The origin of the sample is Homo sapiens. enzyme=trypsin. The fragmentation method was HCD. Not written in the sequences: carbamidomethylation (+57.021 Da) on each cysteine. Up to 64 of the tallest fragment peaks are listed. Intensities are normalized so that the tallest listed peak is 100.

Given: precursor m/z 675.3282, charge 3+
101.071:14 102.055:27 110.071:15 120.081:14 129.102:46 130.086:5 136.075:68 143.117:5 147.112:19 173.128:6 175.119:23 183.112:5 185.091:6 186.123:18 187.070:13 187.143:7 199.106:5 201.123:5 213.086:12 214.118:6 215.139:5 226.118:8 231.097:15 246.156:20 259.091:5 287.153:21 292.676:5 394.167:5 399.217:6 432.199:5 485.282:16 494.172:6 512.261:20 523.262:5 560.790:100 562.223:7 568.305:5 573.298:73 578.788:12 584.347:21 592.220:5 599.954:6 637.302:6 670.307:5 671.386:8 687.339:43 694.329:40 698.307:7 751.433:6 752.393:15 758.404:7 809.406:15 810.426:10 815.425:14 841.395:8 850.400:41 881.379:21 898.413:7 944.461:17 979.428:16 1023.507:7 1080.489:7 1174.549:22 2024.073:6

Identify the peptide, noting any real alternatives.
RISQVSSGETEYNPTEAR
Assignment confidence: almost certain, 99%
Lower-ranked matches: none

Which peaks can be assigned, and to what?
imm(Q) = 101.071; imm(E) = 102.055; imm(Y) = 136.075; int IS-CO = 173.128; y(1) = 175.119; int IS-H2O = 183.112; int GE = 187.070; int PT = 199.106; int IS = 201.123; int ET-H2O = 213.086; int ET = 231.097; y(2) = 246.156; y(5) 2+ = 287.153; b(5) 2+ = 292.676; b(8)-H2O 2+ = 399.217; b(4) = 485.282; b(10) 2+ = 523.262; y(5) = 573.298; b(11)-H2O 2+ = 578.788; b(5) = 584.347; y(6)-NH3 = 670.307; b(6) = 671.386; y(6) = 687.339; b(7) = 758.404; b(8) = 815.425; y(7) = 850.400; b(16)-NH3 2+ = 881.379; b(9) = 944.461; y(8) = 979.428; y(9) = 1080.489; b(11) = 1174.549

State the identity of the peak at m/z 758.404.
Assignment for m/z 758.404: b(7), i.e. the first 7 residues (RISQVSS), charge 1+.

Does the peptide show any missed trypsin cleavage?
Yes, 1; the enzyme did not cut after R1.